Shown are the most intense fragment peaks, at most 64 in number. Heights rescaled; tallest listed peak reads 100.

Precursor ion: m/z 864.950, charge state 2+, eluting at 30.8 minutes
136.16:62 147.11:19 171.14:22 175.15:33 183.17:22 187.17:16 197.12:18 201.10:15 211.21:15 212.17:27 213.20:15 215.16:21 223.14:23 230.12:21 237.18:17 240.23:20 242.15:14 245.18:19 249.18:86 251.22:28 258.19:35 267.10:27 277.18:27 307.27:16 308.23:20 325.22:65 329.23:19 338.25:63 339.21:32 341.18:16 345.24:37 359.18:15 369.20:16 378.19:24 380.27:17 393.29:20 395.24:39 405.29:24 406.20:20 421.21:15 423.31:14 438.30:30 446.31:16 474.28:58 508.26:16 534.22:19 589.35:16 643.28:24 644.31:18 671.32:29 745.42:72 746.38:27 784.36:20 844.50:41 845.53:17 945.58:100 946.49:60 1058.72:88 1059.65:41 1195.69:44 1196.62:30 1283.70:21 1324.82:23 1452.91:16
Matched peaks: 175.15 -> y1; 215.16 -> y2-NH3; 249.18 -> a2; 277.18 -> b2; 345.24 -> y3; 405.29 -> b3; 474.28 -> y4; 534.22 -> b4; 589.35 -> y5; 643.28 -> a5; 671.32 -> b5; 745.42 -> y7; 746.38 -> y7 13C; 784.36 -> b6; 844.50 -> y8; 845.53 -> y8 13C; 945.58 -> y9; 946.49 -> y9 13C; 1058.72 -> y10; 1059.65 -> y10 13C; 1195.69 -> y11; 1196.62 -> y11 13C; 1324.82 -> y12; 1452.91 -> y13
Proposed sequence: YIQEHLTVGVDELGR (high, 99%)
Modified residues: none
Formula: C76H121N21O25
Calculated monoisotopic mass: 1727.8842 Da
Cleavages seen: 11 of 14
From protein: T-complex protein 1 subunit alpha (409134, A0A7M7R3B6)
Species: Apis mellifera
Order not shown by the fragments: Y1-I2, G9-V10, L13-G14

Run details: Sample: Apis mellifera. Experimental condition: material: hemocytes; extract: cell-surface tryptic shaving peptides. Proteins were digested with trypsin. Instrument: Orbitrap Exploris 240, HCD. MS2 resolution: low (0.5 m/z tolerance).